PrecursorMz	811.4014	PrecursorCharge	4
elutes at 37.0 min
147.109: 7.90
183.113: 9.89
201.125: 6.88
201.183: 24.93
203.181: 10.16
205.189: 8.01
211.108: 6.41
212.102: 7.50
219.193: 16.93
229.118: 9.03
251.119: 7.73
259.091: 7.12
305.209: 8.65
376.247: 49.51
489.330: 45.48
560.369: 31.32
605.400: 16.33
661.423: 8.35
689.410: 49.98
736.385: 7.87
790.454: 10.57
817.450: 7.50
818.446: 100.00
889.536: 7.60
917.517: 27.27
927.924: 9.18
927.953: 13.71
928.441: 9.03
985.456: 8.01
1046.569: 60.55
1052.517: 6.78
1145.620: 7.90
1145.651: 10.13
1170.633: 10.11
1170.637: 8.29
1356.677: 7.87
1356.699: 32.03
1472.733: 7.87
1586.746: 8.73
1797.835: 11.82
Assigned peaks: 818.446 b5, 1046.569 b7, 689.410 b4, 376.247 b1, 489.330 b2, 1356.699 y9, 560.369 b3, 917.517 b6, 605.400 y3, 927.953 y14 2+, 1797.835 y13, 790.454 a5, 1145.651 b8, 229.118 int EV, 1586.746 y11, 305.209 intact tag, 1170.637 y7, 985.456 y15 2+, 736.385 y10 2+, 212.102 int PN, 259.091 int EE, 211.108 int EV-H2O
Candidate: [iTRAQ8plex]-ALAEEVEVQDGPNDDGEMFMRPGK[iTRAQ8plex] [99%]
Monoisotopic mass: 3241.5845 Da | Share of listed intensity explained: 75% | Bonds covered: 16 of 23 | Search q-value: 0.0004 | Protein match: Cytochrome c1, heme protein, mitochondrial (Cyc1, Q9D0M3) | Protein positions: 147-170 | Protein's organism: Mus musculus | Measured neutral mass: 3241.576 Da | Stretches of unproven order: P12-N13, G16-E17, M18-R21, P22-K24

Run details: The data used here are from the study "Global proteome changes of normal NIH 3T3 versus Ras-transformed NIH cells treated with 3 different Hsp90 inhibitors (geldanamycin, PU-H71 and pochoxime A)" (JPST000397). organism=Mus musculus. Sample details: material: cultured fibroblast cells; time: 24 h treatment; medium: DMEM with 10% fetal bovine serum; mixed in run: normal NIH-3T3 and Ras-transformed NIH-3T3 cells treated with vehicle (DMSO), geldanamycin, PU-H71 or pochoxime A. Peptides were produced with trypsin as the protease. The experiment used TripleTOF 5600 as its mass spectrometer.